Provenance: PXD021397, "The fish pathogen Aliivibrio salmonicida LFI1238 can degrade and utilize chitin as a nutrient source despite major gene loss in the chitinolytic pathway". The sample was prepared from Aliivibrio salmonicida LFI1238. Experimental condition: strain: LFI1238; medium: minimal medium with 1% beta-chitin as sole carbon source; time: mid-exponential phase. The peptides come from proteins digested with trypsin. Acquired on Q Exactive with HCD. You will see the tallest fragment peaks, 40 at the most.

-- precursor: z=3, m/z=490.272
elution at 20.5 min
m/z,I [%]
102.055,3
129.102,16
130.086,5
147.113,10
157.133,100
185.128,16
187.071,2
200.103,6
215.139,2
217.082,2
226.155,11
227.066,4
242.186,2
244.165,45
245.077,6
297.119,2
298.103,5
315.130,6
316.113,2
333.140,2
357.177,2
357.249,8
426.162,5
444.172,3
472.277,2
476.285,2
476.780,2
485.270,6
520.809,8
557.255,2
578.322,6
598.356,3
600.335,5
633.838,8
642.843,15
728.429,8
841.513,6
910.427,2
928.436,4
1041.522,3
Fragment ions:
ion	m/z
y1	147.113
y2	244.165
y3	357.249
y4	472.277
y5	600.335
y6	728.429
y7	841.513
y9^2+	520.809
y10^2+	578.322
y11^2+	642.843
b2	185.128
y1-H2O	129.102
y1-NH3	130.086
y2-H2O	226.155
y8-H2O^2+	476.285
y8-NH3^2+	476.780
y11-H2O^2+	633.838
a2	157.133
internal DA	187.071
internal AQ	200.103
internal ED-CO	217.082
internal ED-H2O	227.066
internal LK	242.186
internal ED	245.077
internal EDA-H2O	298.103
internal DAQ	315.130
internal EDA	316.113
internal QDL	357.177
internal EDAQ	444.172
internal LKQD	485.270
imm E	102.055
Best match: AIEDAQLKQDLPK (99%)
Modified residues: none; Formula: C64H109N17O22; Calculated mass: 1467.7933 Da; Matched intensity: 92%; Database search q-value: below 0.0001; Protein: Large ribosomal subunit protein bL19 (rplS, B6EGC2); Location: 7-19; Taxon: Aliivibrio salmonicida; Precursor neutral mass: 1467.794 Da; Residues whose order the peaks leave open: A1-I2, A5-Q6